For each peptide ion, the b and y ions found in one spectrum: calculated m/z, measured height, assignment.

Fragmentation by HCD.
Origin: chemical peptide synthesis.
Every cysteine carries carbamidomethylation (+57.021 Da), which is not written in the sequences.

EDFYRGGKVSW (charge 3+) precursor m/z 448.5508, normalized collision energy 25
205.0972=20 (y1)
245.0768=2 (b2)
292.1292=13 (y2)
395.2219=58 (y7²⁺)
476.7536=100 (y8²⁺)
519.2925=1 (y4)
550.2878=67 (y9²⁺)
570.2776=3 (b10²⁺)
576.3140=2 (y5)
607.8013=26 (y10²⁺)
633.3355=9 (y6)

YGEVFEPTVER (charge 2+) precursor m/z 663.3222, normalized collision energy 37
175.1190=21 (y1)
221.0921=63 (b2)
301.1689=4 (y5²⁺)
304.1616=5 (y2)
350.1347=59 (b3)
403.2299=2 (y3)
449.2031=5 (b4)
504.2776=3 (y4)
601.3304=100 (y5)
730.3730=27 (y6)
877.4414=71 (y7)
976.5098=21 (y8)
1105.5524=5 (y9)
1162.5739=12 (y10)

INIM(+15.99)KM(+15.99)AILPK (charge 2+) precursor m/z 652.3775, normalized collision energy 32
147.1128=17 (y1)
228.1343=33 (b2)
244.1656=100 (y2)
341.2183=7 (b3)
357.2496=18 (y3)
417.7142=2 (b7²⁺)
470.3337=2 (y4)
482.2719=5 (y8²⁺)
488.2537=5 (b4)
538.8140=9 (y9²⁺)
541.3708=2 (y5)
595.8354=9 (y10²⁺)
688.4062=5 (y6)
816.5012=6 (y7)
834.4212=5 (b7)
947.5052=9 (b8)
963.5366=6 (y8)
1060.5894=11 (b9)

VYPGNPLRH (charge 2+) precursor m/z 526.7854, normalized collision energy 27
156.0768=21 (y1)
263.1390=9 (b2)
312.1779=7 (y2)
347.1932=2 (y6²⁺)
395.7196=100 (y7²⁺)
477.2512=7 (y8²⁺)
522.3147=9 (y4)
636.3576=2 (y5)
693.3791=6 (y6)
790.4318=41 (y7)
897.4941=2 (b8)

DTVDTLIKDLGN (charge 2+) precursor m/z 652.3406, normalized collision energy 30
133.0608=28 (y1)
190.0822=19 (y2)
217.0819=100 (b2)
316.1503=34 (b3)
418.1932=8 (y4)
431.1772=22 (b4)
532.2249=27 (b5)
546.2882=90 (y5)
645.3090=17 (b6)
659.3723=90 (y6)
758.3931=14 (b7)
772.4564=32 (y7)
873.5040=34 (y8)
988.5309=55 (y9)
1001.5150=42 (b9)
1087.5994=18 (y10)
1114.5990=12 (b10)

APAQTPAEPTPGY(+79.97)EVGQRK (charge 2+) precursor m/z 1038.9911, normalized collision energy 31
169.0972=18 (b2)
240.1343=7 (b3)
303.2139=3 (y2)
368.1928=29 (b4)
469.2405=64 (b5)
488.2939=18 (y4)
557.2581=8 (y9²⁺)
587.3624=11 (y5)
637.3304=8 (b7)
656.3083=16 (y11²⁺)
756.3481=3 (y13²⁺)
766.3730=31 (b8)
804.8745=66 (y14²⁺)
855.3984=25 (y15²⁺)
919.4277=4 (y16²⁺)
954.9462=26 (y17²⁺)
964.4734=10 (b10)
965.9384=3 (b18²⁺)
1003.4726=17 (y18²⁺)
1113.5089=52 (y9)
1214.5565=5 (y10)
1311.6093=100 (y11)
1511.6890=11 (y13)
1608.7418=77 (y14)
1709.7894=8 (y15)

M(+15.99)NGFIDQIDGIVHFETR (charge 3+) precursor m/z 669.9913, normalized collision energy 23
175.1190=4 (y1)
262.0856=43 (b2)
276.1666=14 (y2)
319.1071=12 (b3)
345.1719=6 (y5²⁺)
394.7061=6 (y6²⁺)
466.1755=20 (b4)
479.7589=16 (y8²⁺)
537.2723=10 (y9²⁺)
552.2776=8 (y4)
593.8144=14 (y10²⁺)
657.8437=18 (y11²⁺)
689.3365=14 (y5)
694.2865=4 (b6)
715.3572=100 (y12²⁺)
771.8992=98 (y13²⁺)
788.4050=12 (y6)
822.3451=4 (b7)
845.4334=33 (y14²⁺)
866.9036=8 (b15²⁺)
873.9441=78 (y15²⁺)
930.9656=16 (y16²⁺)
958.5105=6 (y8)
1050.4561=4 (b9)
1073.5375=6 (y9)

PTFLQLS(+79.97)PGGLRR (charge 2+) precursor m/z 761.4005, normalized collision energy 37
175.1190=100 (y1)
199.1077=56 (b2)
328.2036=7 (y6²⁺)
346.1761=69 (b3)
459.2602=29 (b4)
587.3188=21 (b5)
655.3998=72 (y6)
700.4028=7 (b6)